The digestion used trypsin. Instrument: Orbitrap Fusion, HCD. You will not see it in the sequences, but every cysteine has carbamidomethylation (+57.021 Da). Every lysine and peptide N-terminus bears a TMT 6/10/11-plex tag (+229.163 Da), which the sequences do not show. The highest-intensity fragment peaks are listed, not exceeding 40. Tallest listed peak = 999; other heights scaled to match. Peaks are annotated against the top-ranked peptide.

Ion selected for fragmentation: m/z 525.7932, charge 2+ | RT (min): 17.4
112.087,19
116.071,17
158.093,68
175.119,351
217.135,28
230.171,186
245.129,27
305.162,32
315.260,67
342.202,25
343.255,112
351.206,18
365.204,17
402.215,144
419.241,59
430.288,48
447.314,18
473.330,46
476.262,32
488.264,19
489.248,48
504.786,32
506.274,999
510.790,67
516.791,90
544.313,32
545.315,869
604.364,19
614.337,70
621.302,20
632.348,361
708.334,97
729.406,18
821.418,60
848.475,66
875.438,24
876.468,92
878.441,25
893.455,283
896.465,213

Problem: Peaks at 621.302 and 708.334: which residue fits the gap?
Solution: Gap: 87.032 | Match: serine (S) | Residue mass: 87.032

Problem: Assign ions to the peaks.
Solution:
ion	m/z
y1 +R	175.119
y3 +PF	419.241
y4 +S	506.274
y5 +D	621.302
y6 +S	708.334
b1 +L	343.255
b2 +S	430.288
b3 +D	545.315
b4 +S	632.348
b5 +P	729.406
b6 +F	876.468
y1-NH3	158.093
y2-NH3	305.162
y3-NH3	402.215
y4-H2O	488.264
y4-NH3	489.248
y4-NH3++	245.129
b4-H2O	614.337
a1	315.260
a6	848.475
p-H2O++	516.791
immonium R-NH3	112.087
cleaved tag	230.171

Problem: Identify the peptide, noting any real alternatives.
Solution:
1. LSDSPFR	0.99